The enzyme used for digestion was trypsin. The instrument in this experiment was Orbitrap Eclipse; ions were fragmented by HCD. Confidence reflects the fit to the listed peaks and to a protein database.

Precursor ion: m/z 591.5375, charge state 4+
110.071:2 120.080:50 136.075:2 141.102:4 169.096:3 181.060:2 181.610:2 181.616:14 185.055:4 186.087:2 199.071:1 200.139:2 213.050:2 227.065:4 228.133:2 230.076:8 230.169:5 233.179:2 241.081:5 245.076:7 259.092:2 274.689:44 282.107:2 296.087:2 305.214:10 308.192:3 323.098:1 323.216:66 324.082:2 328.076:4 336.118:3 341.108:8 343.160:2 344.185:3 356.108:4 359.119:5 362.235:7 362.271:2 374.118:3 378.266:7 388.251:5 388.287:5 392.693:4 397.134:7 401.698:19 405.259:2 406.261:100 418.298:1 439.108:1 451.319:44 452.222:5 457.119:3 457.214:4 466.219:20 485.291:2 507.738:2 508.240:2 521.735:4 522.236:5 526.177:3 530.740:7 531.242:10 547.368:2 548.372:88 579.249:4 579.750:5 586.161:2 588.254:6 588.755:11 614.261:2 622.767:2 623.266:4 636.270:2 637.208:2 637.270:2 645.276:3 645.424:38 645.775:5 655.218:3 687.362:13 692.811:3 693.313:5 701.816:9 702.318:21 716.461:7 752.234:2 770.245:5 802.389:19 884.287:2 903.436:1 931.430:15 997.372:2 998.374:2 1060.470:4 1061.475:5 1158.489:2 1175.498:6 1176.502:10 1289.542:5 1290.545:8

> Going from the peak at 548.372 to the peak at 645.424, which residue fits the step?
A difference of 97.052 is observed; it matches proline (P), residue mass 97.053.

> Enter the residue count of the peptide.
Its length is 15 residues.

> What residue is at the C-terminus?
K, lysine.

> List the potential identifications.
[+304.2071]-TPS[+79.9663]DDEEDNLFAPPK[+304.2071] 90%; or [+304.2071]-T[+79.9663]PSDDEEDNLFAPPK[+304.2071] 10%

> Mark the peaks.
120.080	imm F
141.102	internal-AP-CO
169.096	internal-AP
200.139	internal-NL-CO
227.065	internal-DE-H2O
228.133	internal-NL
230.076	internal-DN
241.081	internal-EE-H2O
245.076	internal-DE
259.092	internal-EE
274.689	y2++
305.214	tag ion
323.216	y3++
341.108	internal-EDN-H2O
343.160	internal-DNL
356.108	internal-DEE-H2O
359.119	internal-EDN
374.118	internal-DEE
378.266	a1
406.261	b1
451.319	y1
548.372	y2
645.424	y3
687.362	b4-H3PO4
716.461	y4
802.389	b5-H3PO4
931.430	b6-H3PO4
1060.470	b7-H3PO4
1061.475	b7-H3PO4 isotope
1175.498	b8-H3PO4
1289.542	b9-H3PO4

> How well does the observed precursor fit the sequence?
The m/z calculates to 591.5379, so the error is -0.8 ppm.

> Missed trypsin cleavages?
Missed cleavages: none.

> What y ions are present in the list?
y1, y2, y3 and y4.